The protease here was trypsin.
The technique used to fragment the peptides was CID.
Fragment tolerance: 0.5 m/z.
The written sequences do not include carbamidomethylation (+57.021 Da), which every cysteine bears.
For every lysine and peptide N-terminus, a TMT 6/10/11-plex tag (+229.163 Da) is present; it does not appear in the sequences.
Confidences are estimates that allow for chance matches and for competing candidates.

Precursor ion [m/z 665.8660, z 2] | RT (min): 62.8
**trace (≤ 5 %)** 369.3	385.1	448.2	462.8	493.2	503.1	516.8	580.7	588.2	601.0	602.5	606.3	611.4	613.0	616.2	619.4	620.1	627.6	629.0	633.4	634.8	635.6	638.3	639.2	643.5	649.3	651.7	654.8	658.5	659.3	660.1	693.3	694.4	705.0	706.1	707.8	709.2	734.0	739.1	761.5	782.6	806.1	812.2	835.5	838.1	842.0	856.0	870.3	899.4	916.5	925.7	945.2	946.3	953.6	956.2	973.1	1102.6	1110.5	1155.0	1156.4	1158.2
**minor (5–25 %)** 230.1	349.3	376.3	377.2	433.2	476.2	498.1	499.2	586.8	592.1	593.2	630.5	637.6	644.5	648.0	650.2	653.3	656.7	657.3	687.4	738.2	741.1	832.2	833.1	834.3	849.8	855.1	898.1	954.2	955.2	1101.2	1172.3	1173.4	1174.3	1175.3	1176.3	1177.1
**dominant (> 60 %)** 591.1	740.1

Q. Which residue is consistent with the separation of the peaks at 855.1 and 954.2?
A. The match is valine (V): gap 99.1, residue mass 99.1.

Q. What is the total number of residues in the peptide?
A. 7 residues long.

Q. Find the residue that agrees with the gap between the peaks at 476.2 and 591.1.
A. Here the gap is 114.9, a match for aspartate (D) with its residue mass of 115.0.

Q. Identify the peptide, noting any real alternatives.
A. FVDFCGK (0.99)

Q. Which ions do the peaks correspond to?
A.
b3+ 591.1
y4+ 740.1
y6+ 954.2
y5+ 855.1
parent-H2O++ 656.7
b2+ 476.2
b1+ 377.2
y2+ 433.2
y3+ 593.2
b4+ 738.2
b3+ iso1 592.1
y4+ iso1 741.1
b5+ 898.1
a2+ 448.2
y5+ iso1 856.0
y5-NH3+ 838.1
b4+ iso1 739.1

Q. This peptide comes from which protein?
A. Leucine-rich repeat-containing protein 58 (Lrrc58, Q3UGP9), residues 310 to 316.

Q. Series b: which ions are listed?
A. b1, b2, b3, b4 and b5.